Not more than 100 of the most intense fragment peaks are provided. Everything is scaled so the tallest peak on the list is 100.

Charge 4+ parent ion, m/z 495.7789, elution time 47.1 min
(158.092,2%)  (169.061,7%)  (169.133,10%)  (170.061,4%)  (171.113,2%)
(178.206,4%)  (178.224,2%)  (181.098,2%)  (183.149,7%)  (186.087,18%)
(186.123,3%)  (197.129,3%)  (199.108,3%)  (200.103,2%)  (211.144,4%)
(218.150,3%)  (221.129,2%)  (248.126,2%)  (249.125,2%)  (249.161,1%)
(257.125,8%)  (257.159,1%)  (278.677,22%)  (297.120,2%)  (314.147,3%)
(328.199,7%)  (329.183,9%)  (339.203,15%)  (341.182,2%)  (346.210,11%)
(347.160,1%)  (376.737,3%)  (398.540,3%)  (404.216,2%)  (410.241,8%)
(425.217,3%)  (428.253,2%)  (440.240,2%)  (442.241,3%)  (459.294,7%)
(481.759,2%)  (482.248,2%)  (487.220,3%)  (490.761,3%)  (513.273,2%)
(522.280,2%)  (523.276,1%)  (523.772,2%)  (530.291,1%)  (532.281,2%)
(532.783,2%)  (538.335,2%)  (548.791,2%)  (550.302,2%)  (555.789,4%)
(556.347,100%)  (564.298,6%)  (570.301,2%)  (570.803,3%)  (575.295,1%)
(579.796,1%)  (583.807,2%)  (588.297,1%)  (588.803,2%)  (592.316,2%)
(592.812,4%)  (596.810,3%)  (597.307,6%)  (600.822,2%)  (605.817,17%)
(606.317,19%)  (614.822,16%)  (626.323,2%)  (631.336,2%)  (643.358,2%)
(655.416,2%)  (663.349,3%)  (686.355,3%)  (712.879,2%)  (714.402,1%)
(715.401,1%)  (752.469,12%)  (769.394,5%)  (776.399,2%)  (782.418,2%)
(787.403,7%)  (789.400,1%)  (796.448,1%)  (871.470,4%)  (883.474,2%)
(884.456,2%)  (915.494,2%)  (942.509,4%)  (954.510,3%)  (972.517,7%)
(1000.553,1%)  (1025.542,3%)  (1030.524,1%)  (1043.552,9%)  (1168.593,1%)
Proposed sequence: ANAGKPKDPTFTPVPIQAK
ID confidence: secure, 99%
Alternatives: nothing close
Elemental formula: C90H146N24O26
Protein: Angiotensinogen (AGT, G7MFR4)
Taxon: Macaca mulatta
Observed mass: 1979.086 Da
Residues whose order the peaks leave open: A1-N2, P6-D8, A18-K19
Ion assignments: 158.092 a2; 169.061 b2-NH3; 169.133 PV-CO internal; 171.113 PT-CO internal; 181.098 PT-H2O internal; 183.149 PI-CO internal; 186.087 b2; 186.123 GK internal; 197.129 PV internal; 199.108 PT internal; 200.103 QA internal; 211.144 PI internal; 218.150 y2; 221.129 TF-CO internal; 249.125 TF internal; 257.125 b3; 278.677 y5++; 297.120 b4-NH3; 314.147 b4; 328.199 y3-H2O; 329.183 y3-NH3; 339.203 PIQ internal; 341.182 PKD internal; 346.210 y3; 376.737 y7++; 410.241 PIQA internal; 425.217 b5-NH3; 440.240 b9++; 442.241 b5; 459.294 y4; 481.759 b10-H2O++; 482.248 b10-NH3++; 490.761 b10++; 555.789 b11-NH3++; 556.347 y5; 564.298 b11++; 605.817 b12-H2O++; 606.317 b12-H2O++ isotope; 614.822 b12++; 655.416 y6; 663.349 b13++; 686.355 PKDPTF internal; 712.879 b14++; 752.469 y7; 782.418 b8

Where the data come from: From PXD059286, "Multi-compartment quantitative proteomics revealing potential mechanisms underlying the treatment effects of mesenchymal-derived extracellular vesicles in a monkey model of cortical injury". Sampled organism(s): Macaca mulatta. Proteolytic enzyme: trypsin. Acquired on Orbitrap Fusion Lumos with HCD.